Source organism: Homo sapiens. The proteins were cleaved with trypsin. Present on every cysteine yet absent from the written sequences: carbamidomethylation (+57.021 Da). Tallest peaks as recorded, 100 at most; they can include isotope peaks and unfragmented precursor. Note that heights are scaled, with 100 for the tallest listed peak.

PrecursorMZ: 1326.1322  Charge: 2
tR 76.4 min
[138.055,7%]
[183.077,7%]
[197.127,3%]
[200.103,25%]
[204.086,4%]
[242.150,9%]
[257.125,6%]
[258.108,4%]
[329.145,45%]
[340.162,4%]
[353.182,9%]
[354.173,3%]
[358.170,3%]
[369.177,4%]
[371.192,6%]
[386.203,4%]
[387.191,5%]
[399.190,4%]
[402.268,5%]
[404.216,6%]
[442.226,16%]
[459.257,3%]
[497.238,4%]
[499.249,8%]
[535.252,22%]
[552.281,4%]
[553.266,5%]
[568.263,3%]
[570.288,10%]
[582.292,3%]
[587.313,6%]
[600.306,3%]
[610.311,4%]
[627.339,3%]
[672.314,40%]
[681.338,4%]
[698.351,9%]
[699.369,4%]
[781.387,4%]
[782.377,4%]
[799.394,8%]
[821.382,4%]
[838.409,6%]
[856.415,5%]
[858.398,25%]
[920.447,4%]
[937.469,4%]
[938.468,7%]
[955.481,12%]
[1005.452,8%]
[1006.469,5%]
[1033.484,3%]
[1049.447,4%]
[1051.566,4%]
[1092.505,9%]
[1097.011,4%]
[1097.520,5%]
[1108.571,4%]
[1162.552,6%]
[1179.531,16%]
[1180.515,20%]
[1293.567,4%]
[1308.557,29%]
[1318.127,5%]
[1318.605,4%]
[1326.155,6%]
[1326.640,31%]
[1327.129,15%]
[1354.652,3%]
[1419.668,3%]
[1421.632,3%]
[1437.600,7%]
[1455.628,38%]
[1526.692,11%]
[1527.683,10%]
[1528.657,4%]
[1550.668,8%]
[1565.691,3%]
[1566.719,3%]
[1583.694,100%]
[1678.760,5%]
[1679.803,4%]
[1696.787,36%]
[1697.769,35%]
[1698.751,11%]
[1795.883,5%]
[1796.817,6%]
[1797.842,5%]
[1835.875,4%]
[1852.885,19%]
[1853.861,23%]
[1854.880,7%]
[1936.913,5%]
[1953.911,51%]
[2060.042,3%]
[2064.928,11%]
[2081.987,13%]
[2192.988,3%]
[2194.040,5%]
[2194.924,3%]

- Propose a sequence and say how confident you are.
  {"AQELQQTGVLGAFESSFWHMQEK": 0.99}

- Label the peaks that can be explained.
  1583.69 = y(13); 1953.91 = y(17); 329.15 = b(3); 672.31 = y(5); 1455.63 = y(11); 1696.79 = y(14); 1308.56 = y(10); 200.10 = b(2); 858.40 = y(6); 535.25 = y(4); 1852.89 = y(16); 442.23 = b(4); 1179.53 = y(9); 2081.99 = y(18); 955.48 = b(9); 1526.69 = y(12); 2064.93 = y(18)-NH3; 570.29 = b(5); 1527.68 = y(12) M+1; 242.15 = int(LQ); 1092.51 = y(8); 698.35 = b(6); 353.18 = int(QEL-H2O); 1005.45 = y(7); 499.25 = int(QELQ); 799.39 = b(7); 938.47 = b(9)-NH3; 183.08 = b(2)-NH3; 1437.60 = y(11)-H2O; 371.19 = int(QEL); 257.13 = int(QQ); 838.41 = b(8)-H2O; 404.22 = y(3); 1795.88 = y(15); 1097.52 = y(19)-NH3++ M+1; 387.19 = y(3)-NH3; 553.27 = b(5)-NH3; 856.42 = b(8); 1936.91 = y(17)-NH3; 1678.76 = y(14)-H2O; 340.16 = int(QQT-H2O); 1097.01 = y(19)-NH3++; 782.38 = b(7)-NH3; 1835.88 = y(16)-NH3; 1108.57 = b(11)-NH3; 386.20 = y(3)-H2O; 552.28 = b(5)-H2O; 258.11 = int(QE); 937.47 = b(9)-H2O; 781.39 = b(7)-H2O; 1565.69 = y(13)-H2O; 358.17 = int(QQT); 2192.99 = y(19)-NH3

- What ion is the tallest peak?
  It is y(13) at m/z 1583.694: the last 13 residues (GAFESSFWHMQEK), charge 1+.

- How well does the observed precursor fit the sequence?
  Error +0.5 ppm vs. calculated m/z 1326.1316.